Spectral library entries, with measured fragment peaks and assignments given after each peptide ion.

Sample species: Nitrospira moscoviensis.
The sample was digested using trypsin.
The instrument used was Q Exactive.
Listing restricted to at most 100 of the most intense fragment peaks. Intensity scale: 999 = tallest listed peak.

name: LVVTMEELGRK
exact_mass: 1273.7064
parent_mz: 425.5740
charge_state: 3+
MZ: [96.938,101.071,102.055,104.053,110.071,115.087,120.080,127.612,128.106,129.102,129.110,130.065,130.086,136.075,141.065,147.112,157.096,159.078,159.091,171.149,171.493,173.128,175.118,185.164,187.070,201.123,205.099,209.045,209.091,213.159,226.116,233.094,238.081,242.186,257.195,259.090,275.207,301.020,301.157,325.809,330.607,334.844,335.803,336.803,388.289,396.902,410.208,431.723,443.226,470.334,473.316,482.242,482.750,499.319,517.332,544.804,552.274,602.354,628.358,731.403,731.517,862.435,963.478,996.629]
y: [46,60,299,65,88,49,399,35,60,999,90,323,171,195,131,226,130,68,354,81,46,132,159,441,46,105,100,52,54,167,78,74,80,131,52,61,141,66,101,95,46,52,62,76,133,41,95,74,93,60,46,71,51,68,130,70,54,119,58,223,48,160,132,70]
assignment: [null,null,"imm. E","imm. M",null,null,null,null,null,"y1-H2O",null,null,"y1-NH3",null,null,"y1",null,null,null,null,null,null,null,"a2",null,null,null,null,null,"b2",null,null,null,null,null,null,null,null,null,null,null,null,null,null,null,null,null,"y7++",null,null,"y4","y8++",null,null,null,null,null,"y5",null,"y6",null,"y7","y8",null]
Conf.: 99%